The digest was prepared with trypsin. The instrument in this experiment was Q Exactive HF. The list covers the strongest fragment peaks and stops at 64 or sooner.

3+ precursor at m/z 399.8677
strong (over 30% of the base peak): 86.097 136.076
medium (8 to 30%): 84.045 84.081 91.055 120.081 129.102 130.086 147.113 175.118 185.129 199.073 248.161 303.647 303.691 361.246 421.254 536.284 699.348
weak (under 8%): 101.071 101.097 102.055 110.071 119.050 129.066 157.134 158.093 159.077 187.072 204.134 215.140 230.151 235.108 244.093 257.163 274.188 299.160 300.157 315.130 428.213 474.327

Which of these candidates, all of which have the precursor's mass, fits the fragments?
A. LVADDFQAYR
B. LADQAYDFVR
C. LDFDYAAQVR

Answer: B
Looking at matched b and y ions, we get 1 for A, 8 for B and 2 for C.

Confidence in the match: almost certain
Interpreted peaks:
- imm. Q-NH3, 84.045
- imm. L/I, 86.097
- imm. Q, 101.071
- imm. F, 120.081
- imm. Y, 136.076
- a2, 157.134
- y1-NH3, 158.093
- int AD-CO, 159.077
- y1, 175.118
- b2, 185.129
- int AD, 187.072
- int AY, 235.108
- int DQ, 244.093
- y2-NH3, 257.163
- y2, 274.188
- b3, 300.157
- int ADQ, 315.130
- y3, 421.254
- b4, 428.213
- y4, 536.284
- y5, 699.348